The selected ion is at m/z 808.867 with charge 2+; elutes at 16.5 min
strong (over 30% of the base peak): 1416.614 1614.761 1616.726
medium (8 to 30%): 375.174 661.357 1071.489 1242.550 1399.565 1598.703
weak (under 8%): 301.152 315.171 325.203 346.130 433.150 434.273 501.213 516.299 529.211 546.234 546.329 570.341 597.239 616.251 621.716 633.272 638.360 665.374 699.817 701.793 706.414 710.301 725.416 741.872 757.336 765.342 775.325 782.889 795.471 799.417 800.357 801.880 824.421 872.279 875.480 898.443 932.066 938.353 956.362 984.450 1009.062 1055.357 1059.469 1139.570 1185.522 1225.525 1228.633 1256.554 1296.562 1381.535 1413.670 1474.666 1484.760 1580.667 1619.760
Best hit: SLC[Propionamide]GNSC[Carbamidomethyl]YDTLNAK, 90%
PTMs: propionamide on C3 and carbamidomethylation on C7
Formula: C65H105N19O25S2
Theoretical neutral mass: 1615.6970 Da
Explained intensity: 63%
Bonds covered: 10 of 13
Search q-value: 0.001
Neutral mass: 1615.719 Da
Order not shown by the fragments: T10-N12, A13-K14
Interpreted peaks: 315.171 [y3-NH3] | 375.174 [b3] | 433.150 [internal-C[Propionamide]GNS] | 529.211 [b5-NH3] | 546.234 [b5] | 546.329 [y5] | 616.251 [b6-NH3] | 633.272 [b6] | 661.357 [y6] | 765.342 [y13^2] | 800.357 [precursor-NH3^2] | 824.421 [y7] | 938.353 [b8-H2O] | 956.362 [b8] | 984.450 [y8] | 1071.489 [y9] | 1185.522 [y10] | 1225.525 [y11-NH3] | 1242.550 [y11] | 1381.535 [b12-H2O] | 1399.565 [b12] | 1416.614 [y12] | 1616.726 [precursor]

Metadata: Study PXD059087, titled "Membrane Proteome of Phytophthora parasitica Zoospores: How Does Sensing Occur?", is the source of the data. Derived from Phytophthora nicotianae. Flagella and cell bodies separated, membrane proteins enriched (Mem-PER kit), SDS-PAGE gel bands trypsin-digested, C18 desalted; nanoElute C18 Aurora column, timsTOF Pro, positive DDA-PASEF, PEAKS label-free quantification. Sample conditions: material: zoospore flagella membrane fraction; time: zoospore stage; medium: V8 liquid medium, then 2% water agar for 7 days, zoospores released in water; extract: membrane-enriched (Mem-PER), SDS-PAGE gel band in-gel tryptic digest. Digest: trypsin. Measurements were performed with timsTOF Pro as the instrument.